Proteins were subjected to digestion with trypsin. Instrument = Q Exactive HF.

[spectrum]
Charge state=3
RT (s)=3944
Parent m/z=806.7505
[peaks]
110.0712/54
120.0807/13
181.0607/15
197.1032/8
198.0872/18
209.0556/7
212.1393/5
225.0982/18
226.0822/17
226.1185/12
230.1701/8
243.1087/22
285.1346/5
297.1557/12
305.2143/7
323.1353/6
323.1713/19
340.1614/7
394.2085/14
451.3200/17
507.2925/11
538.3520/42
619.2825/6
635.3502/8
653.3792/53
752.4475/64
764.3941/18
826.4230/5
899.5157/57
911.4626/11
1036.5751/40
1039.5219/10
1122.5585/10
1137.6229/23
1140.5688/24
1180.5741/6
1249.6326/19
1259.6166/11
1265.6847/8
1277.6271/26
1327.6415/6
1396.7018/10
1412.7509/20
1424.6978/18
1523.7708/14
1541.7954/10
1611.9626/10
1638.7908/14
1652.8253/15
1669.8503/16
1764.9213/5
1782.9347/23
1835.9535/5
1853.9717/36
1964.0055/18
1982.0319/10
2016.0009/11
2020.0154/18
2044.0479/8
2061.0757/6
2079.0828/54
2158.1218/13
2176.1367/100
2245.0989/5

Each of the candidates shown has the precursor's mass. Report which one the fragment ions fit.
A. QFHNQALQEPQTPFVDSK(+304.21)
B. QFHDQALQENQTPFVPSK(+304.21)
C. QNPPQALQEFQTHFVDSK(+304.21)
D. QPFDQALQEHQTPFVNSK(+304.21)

(C)

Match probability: 99%
Annotation:
2176.14	y16
752.45	y4
899.52	y5
2079.08	y15
110.07	imm H
653.38	y3
538.35	y2
1036.58	y6
1853.97	y13
1137.62	y7
1782.93	y12
243.11	b2
1412.75	y9
323.17	int(PPQ)
225.10	b2-18
1964.01	y14-18
226.08	b2-17
451.32	y1
1669.85	y11
1652.83	y11-17
394.21	int(PPQA)
1523.77	y10-18
2158.12	y16-18
120.08	imm F
226.12	int(PQ)
297.16	int(PQA)
507.29	int(PPQAL)
1541.80	y10
1982.03	y14
635.35	int(PPQALQ)
1265.68	y8
340.16	b3
305.21	tag ion
323.14	b3-17
619.28	b6-17
2061.08	y15-18
1835.95	y13-18
1764.92	y12-18
285.13	int(HF)
826.42	y11-18(2+)